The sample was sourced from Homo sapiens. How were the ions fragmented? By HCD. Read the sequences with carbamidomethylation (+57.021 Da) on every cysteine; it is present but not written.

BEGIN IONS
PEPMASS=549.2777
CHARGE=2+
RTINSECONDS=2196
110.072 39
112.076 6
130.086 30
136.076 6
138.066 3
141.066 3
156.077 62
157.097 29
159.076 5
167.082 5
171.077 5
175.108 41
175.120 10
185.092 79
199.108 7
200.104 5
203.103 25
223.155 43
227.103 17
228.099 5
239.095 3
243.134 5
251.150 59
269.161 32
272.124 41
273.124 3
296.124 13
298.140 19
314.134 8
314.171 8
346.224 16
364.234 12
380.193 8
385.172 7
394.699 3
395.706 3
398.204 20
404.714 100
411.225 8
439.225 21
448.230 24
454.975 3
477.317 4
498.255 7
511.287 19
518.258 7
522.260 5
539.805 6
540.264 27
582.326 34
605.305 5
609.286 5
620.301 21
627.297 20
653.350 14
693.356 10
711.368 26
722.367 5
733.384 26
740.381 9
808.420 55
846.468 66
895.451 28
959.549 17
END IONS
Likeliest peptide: TTSPEALEIH - 99%
Calculated monoisotopic mass: 1096.5401 Da
Error: +0.7 ppm
Share of listed intensity explained: 69%
Precursor neutral mass: 1096.541 Da
Stretches of unproven order: none
Ions assigned: 404.714: y7++; 185.092: b2-H2O+; 156.077: y1+; 251.150: y2-H2O+; 808.420: y7+; 175.108: a2+; 272.124: b3-H2O+; 110.072: Imm-H; 582.326: y5+; 269.161: y2+; 895.451: y8+; 540.264: internal-PEALE; 711.368: y6+; 203.103: b2+; 448.230: y8++; 439.225: y8-H2O++; 398.204: y3+; 511.287: y4+; 298.140: internal-PEA; 227.103: internal-PE; 653.350: internal-PEALEI; 296.124: internal-SPE-H2O; 693.356: y6-H2O+; 314.171: internal-EAL; 411.225: internal-PEAL; 314.134: internal-SPE; 380.193: y3-H2O+; 199.108: internal-PE-CO; 385.172: internal-SPEA; 243.134: internal-LE; 138.066: y1-H2O+; 395.706: y7-H2O++